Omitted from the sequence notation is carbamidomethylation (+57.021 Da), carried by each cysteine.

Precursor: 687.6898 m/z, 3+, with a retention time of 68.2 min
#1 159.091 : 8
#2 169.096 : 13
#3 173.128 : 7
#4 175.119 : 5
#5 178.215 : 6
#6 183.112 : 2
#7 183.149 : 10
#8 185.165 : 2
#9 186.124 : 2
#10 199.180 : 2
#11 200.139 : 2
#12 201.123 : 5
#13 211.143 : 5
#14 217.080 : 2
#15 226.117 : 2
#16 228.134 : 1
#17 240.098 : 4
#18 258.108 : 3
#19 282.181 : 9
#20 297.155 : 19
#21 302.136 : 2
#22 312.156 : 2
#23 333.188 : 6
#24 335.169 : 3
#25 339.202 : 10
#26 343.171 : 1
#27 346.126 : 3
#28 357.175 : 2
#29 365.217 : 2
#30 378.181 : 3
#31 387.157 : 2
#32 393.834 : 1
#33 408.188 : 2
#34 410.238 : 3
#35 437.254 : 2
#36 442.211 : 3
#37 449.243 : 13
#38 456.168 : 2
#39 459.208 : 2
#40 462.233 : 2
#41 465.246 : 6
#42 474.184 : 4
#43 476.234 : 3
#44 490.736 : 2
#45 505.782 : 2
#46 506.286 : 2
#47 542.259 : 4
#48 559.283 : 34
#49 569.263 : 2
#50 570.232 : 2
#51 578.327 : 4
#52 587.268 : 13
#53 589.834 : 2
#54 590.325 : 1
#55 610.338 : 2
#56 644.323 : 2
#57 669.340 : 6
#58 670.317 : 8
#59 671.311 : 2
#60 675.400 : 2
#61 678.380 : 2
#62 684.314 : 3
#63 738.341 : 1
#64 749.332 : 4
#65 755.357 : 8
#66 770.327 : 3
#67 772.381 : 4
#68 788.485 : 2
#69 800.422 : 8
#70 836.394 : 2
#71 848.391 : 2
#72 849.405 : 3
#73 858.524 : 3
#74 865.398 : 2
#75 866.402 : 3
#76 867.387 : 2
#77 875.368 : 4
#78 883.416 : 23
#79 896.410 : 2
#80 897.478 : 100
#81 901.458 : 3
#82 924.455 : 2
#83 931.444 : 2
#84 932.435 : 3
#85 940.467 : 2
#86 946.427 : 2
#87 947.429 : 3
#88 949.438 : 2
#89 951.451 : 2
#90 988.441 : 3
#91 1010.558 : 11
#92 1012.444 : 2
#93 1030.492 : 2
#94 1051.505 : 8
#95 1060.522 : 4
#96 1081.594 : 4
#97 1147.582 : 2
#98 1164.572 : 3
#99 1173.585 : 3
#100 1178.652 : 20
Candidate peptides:
* [Gln->pyro-Glu]-QM[Oxidation]LEVILAIGNFMNKGQR [very low]
Marked peaks: 897.48 b8 | 1010.56 b9 | 1051.51 y9 | 175.12 y1 | 1164.57 y10 | 1147.58 y10-NH3 | 343.17 y3-NH3

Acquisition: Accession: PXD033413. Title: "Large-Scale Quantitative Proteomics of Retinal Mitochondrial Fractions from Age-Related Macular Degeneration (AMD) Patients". The sample comes from Homo sapiens. Sample details: material: retinal pigment epithelium, organelle-enriched fraction; clinical group: early AMD (Minnesota Grading System stage 2). Peptides were produced with trypsin as the protease. Measured on Orbitrap Fusion Lumos.